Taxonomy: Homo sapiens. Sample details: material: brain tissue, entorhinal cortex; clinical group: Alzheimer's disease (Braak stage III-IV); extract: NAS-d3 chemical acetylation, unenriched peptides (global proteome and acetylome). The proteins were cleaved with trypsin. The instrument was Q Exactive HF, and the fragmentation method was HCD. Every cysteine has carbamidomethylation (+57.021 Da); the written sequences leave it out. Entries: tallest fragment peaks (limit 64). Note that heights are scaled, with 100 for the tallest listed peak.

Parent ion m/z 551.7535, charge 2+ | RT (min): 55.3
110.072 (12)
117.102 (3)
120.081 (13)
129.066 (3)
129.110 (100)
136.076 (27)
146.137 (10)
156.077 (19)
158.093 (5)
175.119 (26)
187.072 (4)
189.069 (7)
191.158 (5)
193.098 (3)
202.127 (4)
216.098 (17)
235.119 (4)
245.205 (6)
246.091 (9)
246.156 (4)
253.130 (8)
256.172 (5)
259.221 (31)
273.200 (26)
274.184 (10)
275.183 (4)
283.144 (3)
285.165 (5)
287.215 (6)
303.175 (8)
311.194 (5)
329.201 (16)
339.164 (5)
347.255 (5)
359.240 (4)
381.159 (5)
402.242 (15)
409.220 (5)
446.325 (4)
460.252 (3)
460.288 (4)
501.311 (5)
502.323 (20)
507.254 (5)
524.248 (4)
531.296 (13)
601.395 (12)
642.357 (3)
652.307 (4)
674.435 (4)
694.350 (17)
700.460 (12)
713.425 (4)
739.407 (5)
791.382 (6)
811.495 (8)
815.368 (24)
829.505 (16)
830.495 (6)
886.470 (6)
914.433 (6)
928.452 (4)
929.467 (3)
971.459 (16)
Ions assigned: 175.12 y1, 274.18 y2, 460.25 y4, 531.30 y5, 694.35 y6, 914.43 y8, 971.46 y9, 189.07 b2, 246.09 b3, 158.09 y1-17, 339.16 y6-17^2, 136.08 imm. Y
Peptide call: MGGYYAGEVR
P(correct): 0.99
Modified residues: none
Chemical formula: C48H71N13O15S
Cleavages seen: 8 of 9
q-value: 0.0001
Protein: Apical junction component 1 homolog (AJM1, C9J069)
Species: Homo sapiens
Order not fixed by the main ion series: G7-E8